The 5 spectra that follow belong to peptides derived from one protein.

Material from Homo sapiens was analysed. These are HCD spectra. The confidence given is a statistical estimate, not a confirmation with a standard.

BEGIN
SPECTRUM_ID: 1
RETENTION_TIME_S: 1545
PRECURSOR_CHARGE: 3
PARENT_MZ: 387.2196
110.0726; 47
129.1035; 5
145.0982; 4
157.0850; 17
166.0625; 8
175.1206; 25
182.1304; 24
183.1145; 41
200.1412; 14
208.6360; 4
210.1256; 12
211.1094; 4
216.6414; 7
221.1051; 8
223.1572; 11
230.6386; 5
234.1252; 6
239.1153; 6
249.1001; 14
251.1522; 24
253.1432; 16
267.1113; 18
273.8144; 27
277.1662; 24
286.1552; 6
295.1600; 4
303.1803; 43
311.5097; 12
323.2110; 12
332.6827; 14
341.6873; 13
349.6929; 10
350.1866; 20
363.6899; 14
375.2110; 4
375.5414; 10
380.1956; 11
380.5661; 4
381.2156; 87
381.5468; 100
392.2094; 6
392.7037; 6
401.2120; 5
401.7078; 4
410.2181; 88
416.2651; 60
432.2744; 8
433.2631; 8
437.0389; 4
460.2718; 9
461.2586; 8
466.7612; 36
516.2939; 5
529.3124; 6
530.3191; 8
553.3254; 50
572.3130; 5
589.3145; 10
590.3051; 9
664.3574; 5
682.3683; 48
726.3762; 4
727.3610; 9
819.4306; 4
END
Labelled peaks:
- 175.1206: y1
- 303.1803: y2
- 416.2651: y3
- 208.6360: y3++
- 553.3254: y4
- 277.1662: y4++
- 682.3683: y5
- 341.6873: y5++
- 819.4306: y6
- 410.2181: y6++
- 273.8144: y6+++
- 466.7612: y7++
- 311.5097: y7+++
- 516.2939: y8++
- 286.1552: y2-NH3
- 664.3574: y5-H2O
- 332.6827: y5-H2O++
- 401.2120: y6-H2O++
- 401.7078: y6-NH3++
- 210.1256: b2-H2O
- 211.1094: b2-NH3
- 323.2110: b3-H2O
- 460.2718: b4-H2O
- 461.2586: b4-NH3
- 230.6386: b4-H2O++
- 589.3145: b5-H2O
- 295.1600: b5-H2O++
- 726.3762: b6-H2O
- 727.3610: b6-NH3
- 363.6899: b6-H2O++
- 200.1412: a2
- 381.2156: p-H2O+++
- 381.5468: p-NH3+++
- 223.1572: internal LH-CO
- 239.1153: internal HE-CO
- 249.1001: internal HE-H2O
- 251.1522: internal LH
- 267.1113: internal HE
- 380.1956: internal LHE
- 110.0726: immonium H
Sequence: QVLHEHIQR
Certainty: confident
Other possibilities: none in contention

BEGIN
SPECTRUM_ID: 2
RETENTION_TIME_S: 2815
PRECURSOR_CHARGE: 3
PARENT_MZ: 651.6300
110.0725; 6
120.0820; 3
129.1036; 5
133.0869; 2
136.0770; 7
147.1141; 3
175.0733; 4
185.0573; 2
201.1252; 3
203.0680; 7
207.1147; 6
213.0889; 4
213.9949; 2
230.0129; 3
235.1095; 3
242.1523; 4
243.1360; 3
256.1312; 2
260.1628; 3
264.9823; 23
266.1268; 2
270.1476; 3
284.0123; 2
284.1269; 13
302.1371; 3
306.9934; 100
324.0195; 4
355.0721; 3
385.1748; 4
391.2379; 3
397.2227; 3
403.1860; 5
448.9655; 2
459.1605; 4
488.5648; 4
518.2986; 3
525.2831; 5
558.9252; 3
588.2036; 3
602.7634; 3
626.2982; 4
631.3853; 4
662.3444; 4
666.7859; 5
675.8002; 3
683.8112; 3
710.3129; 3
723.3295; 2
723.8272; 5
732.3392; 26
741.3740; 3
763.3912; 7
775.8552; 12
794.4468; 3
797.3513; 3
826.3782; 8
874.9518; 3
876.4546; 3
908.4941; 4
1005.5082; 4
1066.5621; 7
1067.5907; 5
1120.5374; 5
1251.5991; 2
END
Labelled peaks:
- 260.1628: y2
- 397.2227: y3
- 525.2831: y5
- 662.3444: y6
- 763.3912: y7
- 1120.5374: y10
- 1251.5991: y11
- 626.2982: y11++
- 683.8112: y12++
- 732.3392: y13++
- 775.8552: y14++
- 826.3782: y15++
- 203.0680: b2
- 302.1371: b3
- 403.1860: b4
- 242.1523: y2-H2O
- 243.1360: y2-NH3
- 723.3295: y13-H2O++
- 723.8272: y13-NH3++
- 185.0573: b2-H2O
- 284.1269: b3-H2O
- 385.1748: b4-H2O
- 175.0733: a2
- 266.1268: internal HGA
- 459.1605: internal PDMD
- 588.2036: internal PDMDE
- 110.0725: immonium H
Sequence: DSVTSPDMDEITHGAHQL
Certainty: confident
Other possibilities: none in contention

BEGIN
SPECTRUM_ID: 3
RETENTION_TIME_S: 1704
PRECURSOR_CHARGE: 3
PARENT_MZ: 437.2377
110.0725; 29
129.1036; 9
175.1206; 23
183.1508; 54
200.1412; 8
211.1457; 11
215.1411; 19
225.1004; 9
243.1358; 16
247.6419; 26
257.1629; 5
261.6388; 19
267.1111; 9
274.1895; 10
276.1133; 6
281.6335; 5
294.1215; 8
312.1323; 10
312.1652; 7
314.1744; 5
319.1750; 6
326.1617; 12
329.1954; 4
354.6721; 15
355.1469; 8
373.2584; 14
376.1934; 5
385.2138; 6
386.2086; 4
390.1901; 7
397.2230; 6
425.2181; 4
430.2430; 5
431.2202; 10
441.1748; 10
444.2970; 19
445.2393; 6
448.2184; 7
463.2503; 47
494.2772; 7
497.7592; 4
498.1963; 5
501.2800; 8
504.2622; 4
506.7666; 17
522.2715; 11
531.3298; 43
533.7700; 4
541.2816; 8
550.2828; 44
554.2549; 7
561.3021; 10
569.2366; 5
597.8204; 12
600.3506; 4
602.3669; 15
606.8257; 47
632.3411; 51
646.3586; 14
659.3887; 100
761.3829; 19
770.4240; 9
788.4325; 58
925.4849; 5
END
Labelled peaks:
- 175.1206: y1
- 274.1895: y2
- 373.2584: y3
- 444.2970: y4
- 531.3298: y5
- 602.3669: y6
- 659.3887: y7
- 788.4325: y8
- 925.4849: y9
- 463.2503: y9++
- 506.7666: y10++
- 550.2828: y11++
- 606.8257: y12++
- 211.1457: b2
- 385.2138: b4
- 522.2715: b5
- 261.6388: b5++
- 326.1617: b6++
- 354.6721: b7++
- 390.1901: b8++
- 257.1629: y2-NH3
- 770.4240: y8-H2O
- 386.2086: y8-NH3++
- 497.7592: y10-H2O++
- 541.2816: y11-H2O++
- 597.8204: y12-H2O++
- 504.2622: b5-H2O
- 183.1508: a2
- 494.2772: a5
- 225.1004: internal SH
- 267.1111: internal HE
- 294.1215: internal SSH-H2O
- 312.1323: internal SSH
- 425.2181: internal LSSH
- 441.1748: internal SSHE
- 110.0725: immonium H
Sequence: PLSSHEGASAVVR
Certainty: confident
Other possibilities: none in contention

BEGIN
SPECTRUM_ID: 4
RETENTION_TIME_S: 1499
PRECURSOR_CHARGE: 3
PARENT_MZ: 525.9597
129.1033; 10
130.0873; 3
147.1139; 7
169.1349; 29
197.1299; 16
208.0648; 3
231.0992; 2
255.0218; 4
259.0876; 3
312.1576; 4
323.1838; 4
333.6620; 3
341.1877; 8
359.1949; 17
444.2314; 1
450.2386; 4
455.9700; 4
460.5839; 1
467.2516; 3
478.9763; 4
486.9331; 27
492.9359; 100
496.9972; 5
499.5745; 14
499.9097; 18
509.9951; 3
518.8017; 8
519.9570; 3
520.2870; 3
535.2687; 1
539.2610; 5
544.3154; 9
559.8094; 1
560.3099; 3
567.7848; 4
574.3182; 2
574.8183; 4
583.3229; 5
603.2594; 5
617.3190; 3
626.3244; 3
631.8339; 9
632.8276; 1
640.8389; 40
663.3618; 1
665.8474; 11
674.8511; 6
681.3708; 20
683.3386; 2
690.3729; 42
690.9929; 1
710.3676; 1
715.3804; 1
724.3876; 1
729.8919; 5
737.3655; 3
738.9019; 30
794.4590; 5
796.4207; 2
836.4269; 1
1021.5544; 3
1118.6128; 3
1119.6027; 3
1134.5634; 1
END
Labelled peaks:
- 147.1139: y1
- 359.1949: y3
- 544.3154: y5
- 681.3708: y6
- 341.1877: y6++
- 794.4590: y7
- 518.8017: y9++
- 583.3229: y10++
- 640.8389: y11++
- 690.3729: y12++
- 460.5839: y12+++
- 738.9019: y13++
- 492.9359: y13+++
- 197.1299: b2
- 715.3804: b13++
- 129.1033: y1-H2O
- 130.0873: y1-NH3
- 663.3618: y6-H2O
- 574.3182: y10-H2O++
- 631.8339: y11-H2O++
- 729.8919: y13-H2O++
- 169.1349: a2
- 519.9570: p-H2O+++
- 520.2870: p-NH3+++
- 312.1576: internal PVD
- 323.1838: internal HGK
- 683.3386: internal PVDENK
Sequence: VPVDENKLHGKPDK
Certainty: confident
Other possibilities: none in contention

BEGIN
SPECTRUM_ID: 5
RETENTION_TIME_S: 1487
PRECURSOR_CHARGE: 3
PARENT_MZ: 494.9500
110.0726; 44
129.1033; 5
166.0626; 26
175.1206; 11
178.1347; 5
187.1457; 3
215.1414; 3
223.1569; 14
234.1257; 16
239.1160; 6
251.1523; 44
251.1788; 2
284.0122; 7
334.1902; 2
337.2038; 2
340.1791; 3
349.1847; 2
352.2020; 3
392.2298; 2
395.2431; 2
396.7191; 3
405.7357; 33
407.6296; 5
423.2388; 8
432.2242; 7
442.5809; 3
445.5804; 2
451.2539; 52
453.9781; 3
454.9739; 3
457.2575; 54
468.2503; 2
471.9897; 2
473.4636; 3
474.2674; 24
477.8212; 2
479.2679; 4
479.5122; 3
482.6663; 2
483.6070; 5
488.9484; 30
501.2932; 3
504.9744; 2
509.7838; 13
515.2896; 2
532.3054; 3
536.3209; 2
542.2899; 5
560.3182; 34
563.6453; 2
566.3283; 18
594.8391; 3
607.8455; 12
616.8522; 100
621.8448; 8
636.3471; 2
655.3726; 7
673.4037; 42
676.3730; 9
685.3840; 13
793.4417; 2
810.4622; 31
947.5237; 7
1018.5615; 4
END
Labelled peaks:
- 175.1206: y1
- 432.2242: y3
- 560.3182: y4
- 673.4037: y5
- 337.2038: y5++
- 810.4622: y6
- 405.7357: y6++
- 947.5237: y7
- 474.2674: y7++
- 1018.5615: y8
- 509.7838: y8++
- 566.3283: y9++
- 616.8522: y10++
- 685.3840: y11++
- 457.2575: y11+++
- 251.1523: b2
- 352.2020: b3
- 536.3209: b5
- 793.4417: y6-NH3
- 607.8455: y10-H2O++
- 676.3730: y11-H2O++
- 334.1902: b3-H2O
- 655.3726: b6-H2O
- 396.7191: b7-H2O++
- 223.1569: a2
- 488.9484: p-H2O+++
- 187.1457: internal TL-CO
- 215.1414: internal TL
- 239.1160: internal HT
- 423.2388: internal HTLA
- 110.0726: immonium H
Sequence: IHTLAHHLKQER
Certainty: confident
Other possibilities: none in contention

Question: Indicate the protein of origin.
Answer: GTPase-activating protein and VPS9 domain-containing protein 1 (GAPVD1, Q14C86).

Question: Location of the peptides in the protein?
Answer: IHTLAHHLKQER (6-17), VPVDENKLHGKPDK (548-561), DSVTSPDMDEITHGAHQL (797-814), PLSSHEGASAVVR (830-842), QVLHEHIQR (1342-1350).

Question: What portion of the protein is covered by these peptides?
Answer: 4%, that is 66 of 1478 residues.